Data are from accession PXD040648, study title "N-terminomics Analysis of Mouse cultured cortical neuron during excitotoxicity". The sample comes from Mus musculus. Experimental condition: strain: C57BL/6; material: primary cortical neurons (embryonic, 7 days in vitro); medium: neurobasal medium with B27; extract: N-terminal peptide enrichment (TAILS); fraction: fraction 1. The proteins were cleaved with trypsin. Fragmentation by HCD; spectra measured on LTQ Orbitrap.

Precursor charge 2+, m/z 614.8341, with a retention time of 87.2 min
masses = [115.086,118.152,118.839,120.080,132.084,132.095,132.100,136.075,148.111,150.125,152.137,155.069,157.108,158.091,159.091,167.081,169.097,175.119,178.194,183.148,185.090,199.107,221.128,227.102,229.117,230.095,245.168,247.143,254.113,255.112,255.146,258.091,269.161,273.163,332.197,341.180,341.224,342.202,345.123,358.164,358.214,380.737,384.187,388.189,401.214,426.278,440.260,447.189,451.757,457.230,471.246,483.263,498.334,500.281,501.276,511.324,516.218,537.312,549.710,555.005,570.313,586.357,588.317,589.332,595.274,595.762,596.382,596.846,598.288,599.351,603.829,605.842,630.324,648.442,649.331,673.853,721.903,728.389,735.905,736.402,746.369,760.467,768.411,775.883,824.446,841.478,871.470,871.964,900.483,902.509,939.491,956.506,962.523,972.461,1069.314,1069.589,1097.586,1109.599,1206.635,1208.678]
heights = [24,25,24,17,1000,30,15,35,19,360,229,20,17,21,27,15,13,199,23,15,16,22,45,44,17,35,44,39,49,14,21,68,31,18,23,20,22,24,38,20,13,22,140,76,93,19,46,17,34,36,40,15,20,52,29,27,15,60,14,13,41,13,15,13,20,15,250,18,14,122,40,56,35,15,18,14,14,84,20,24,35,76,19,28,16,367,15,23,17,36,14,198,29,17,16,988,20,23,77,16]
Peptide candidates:
1. (me2)-MLDLEVVPER (highly likely, 90%)
Error: +0.3 ppm
Explained intensity: 58%
Backbone bonds with an ion: 8 of 9
From protein: Phagosome assembly factor 1 (Phaf1, Q922R1)
Position in protein: 1-10
Protein's organism: Mus musculus
Identified fragments:
175.119: y1
401.214: y3
500.281: y4
599.351: y5
728.389: y6
841.478: y7
956.506: y8
1069.589: y9
273.163: b2
388.189: b3
501.276: b4
630.324: b5
157.108: y1-H2O
158.091: y1-NH3
384.187: y3-NH3
824.446: y7-NH3
483.263: b4-H2O
132.084: a1
245.168: a2
199.107: int(PE-CO)
227.102: int(PE)
229.117: int(LD)
342.202: int(LDL)
358.164: int(DLE)
457.230: int(DLEV)
471.246: int(LDLE)